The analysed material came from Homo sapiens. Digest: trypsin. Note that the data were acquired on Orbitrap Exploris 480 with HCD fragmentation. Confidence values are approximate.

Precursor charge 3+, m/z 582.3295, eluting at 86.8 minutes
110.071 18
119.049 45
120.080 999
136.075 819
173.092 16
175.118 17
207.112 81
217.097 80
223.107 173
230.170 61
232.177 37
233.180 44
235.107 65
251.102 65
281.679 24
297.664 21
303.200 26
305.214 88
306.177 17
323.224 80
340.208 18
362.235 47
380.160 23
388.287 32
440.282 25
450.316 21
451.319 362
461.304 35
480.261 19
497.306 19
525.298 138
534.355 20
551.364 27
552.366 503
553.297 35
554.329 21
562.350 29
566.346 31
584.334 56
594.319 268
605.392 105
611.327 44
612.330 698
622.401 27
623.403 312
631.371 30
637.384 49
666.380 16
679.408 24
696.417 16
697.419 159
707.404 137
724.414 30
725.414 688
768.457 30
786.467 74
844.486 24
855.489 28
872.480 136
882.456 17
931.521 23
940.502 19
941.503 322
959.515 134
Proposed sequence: [+304.2071]-GYSIFSYATK[+304.2071], probability 0.99
Theoretical neutral mass: 1743.9693 Da; Backbone bonds with an ion: 9 of 9; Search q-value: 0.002; Source protein: C-reactive protein (CRP, P02741); Species: Homo sapiens; Measured neutral mass: 1743.967 Da
Peak assignments:
110.071 18 ?
119.049 45 ?
120.080 999 Imm-F
136.075 819 Imm-Y
173.092 16 internal AT
175.118 17 ?
207.112 81 internal FS-CO
217.097 80 internal FS-H2O
223.107 173 internal YS-CO
230.170 61 ?
232.177 37 ?
233.180 44 ?
235.107 65 internal FS
251.102 65 internal YS
281.679 24 ?
297.664 21 ?
303.200 26 y3-H2O++
305.214 88 cleaved tag
306.177 17 ?
323.224 80 ?
340.208 18 ?
362.235 47 b1
380.160 23 ?
388.287 32 ?
440.282 25 ?
450.316 21 ?
451.319 362 y1
461.304 35 ?
480.261 19 ?
497.306 19 a2
525.298 138 b2
534.355 20 y2-H2O
551.364 27 ?
552.366 503 y2
553.297 35 ?
554.329 21 ?
562.350 29 ?
566.346 31 ?
584.334 56 a3
594.319 268 b3-H2O
605.392 105 y3-H2O
611.327 44 ?
612.330 698 b3
622.401 27 ?
623.403 312 y3
631.371 30 ?
637.384 49 ?
666.380 16 ?
679.408 24 ?
696.417 16 ?
697.419 159 a4
707.404 137 b4-H2O
724.414 30 ?
725.414 688 b4
768.457 30 y4-H2O
786.467 74 y4
844.486 24 a5
855.489 28 y5-H2O
872.480 136 b5
882.456 17 ?
931.521 23 a6
940.502 19 ?
941.503 322 b6-H2O
959.515 134 b6